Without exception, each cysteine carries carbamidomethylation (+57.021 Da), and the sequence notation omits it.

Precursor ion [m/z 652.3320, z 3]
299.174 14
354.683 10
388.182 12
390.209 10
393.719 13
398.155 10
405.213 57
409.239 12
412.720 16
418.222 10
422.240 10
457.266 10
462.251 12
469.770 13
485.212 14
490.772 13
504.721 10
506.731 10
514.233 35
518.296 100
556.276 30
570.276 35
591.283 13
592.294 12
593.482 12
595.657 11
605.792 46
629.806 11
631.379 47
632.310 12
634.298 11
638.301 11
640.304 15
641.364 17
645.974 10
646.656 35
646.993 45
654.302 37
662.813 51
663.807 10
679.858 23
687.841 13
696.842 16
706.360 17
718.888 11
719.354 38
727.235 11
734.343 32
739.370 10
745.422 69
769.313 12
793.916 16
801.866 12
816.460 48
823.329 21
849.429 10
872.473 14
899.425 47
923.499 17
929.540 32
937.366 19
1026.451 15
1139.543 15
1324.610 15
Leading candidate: not identified

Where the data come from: Taxon: Adineta vaga. Sample conditions: material: whole animal soluble protein extract. Enzyme used for proteolysis: trypsin. These spectra were measured on timsTOF Pro.